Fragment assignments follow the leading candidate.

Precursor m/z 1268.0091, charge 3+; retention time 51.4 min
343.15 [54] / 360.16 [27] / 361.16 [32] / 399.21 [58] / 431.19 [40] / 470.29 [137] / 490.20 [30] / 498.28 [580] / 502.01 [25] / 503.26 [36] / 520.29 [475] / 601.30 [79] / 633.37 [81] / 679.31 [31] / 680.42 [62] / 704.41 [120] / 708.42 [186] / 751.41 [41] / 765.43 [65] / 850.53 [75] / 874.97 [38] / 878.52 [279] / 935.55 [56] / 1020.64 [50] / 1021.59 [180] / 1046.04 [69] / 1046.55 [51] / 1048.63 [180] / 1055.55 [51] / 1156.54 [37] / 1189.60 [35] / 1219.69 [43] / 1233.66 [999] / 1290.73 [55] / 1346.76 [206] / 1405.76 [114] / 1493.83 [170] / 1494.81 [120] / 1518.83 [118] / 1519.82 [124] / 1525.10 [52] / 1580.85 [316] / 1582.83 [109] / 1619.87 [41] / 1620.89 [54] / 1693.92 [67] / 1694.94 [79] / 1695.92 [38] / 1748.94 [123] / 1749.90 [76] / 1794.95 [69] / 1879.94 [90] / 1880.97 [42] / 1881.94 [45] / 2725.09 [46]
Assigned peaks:
y4	520.29
y5 +I	633.37
y6 +A	704.41
y9 +FAV	1021.59
y11 +PD	1233.66
y12 +I	1346.76
y13 +F	1493.83
y14 +S	1580.85
y15 +I	1693.92
y16 +T	1794.95
b4	399.21
b5 +V	498.28
b7 +PI	708.42
b8 +G	765.43
b9 +I	878.52
b10 +G	935.55
b11 +I	1048.63
b13 +GN	1219.69
b14 +A	1290.73
b15 +D	1405.76
b16 +I	1518.83
b17 +T	1619.87
b18 +E	1748.94
b18++	874.97
b19 +M	1879.94
y4-NH3	503.26
b16-NH3++	751.41
b21-H2O++	1046.04
a5	470.29
a7	680.42
a9	850.53
a11	1020.64
internal MQT-H2O	343.15
internal PDF	360.16
internal MQT	361.16
internal PDFA	431.19
internal TEMQ	490.20
internal PDFAVA	601.30
b17 iso1	1620.89
Putative IDs:
1. [Carbamidomethyl]-RGGAVPIGIGIGNADITEMQTISFIPDFAVAIPTFR, probability 60%

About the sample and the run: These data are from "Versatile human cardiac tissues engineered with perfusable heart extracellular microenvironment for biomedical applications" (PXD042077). The biological source of the sample is Sus scrofa domesticus. Decellularized porcine heart extracellular matrix (HEM) hydrogel, used as a scaffold for engineered human cardiac tissues, was profiled by bottom-up proteomics. The design tests reproducibility across production batches from one donor (A#1–A#3) and across different donor hearts (A, B, C). Sample conditions: material: decellularized heart extracellular matrix hydrogel. The proteins were cleaved with trypsin. The mass spectrometer used was Q Exactive HF, with HCD as the fragmentation method.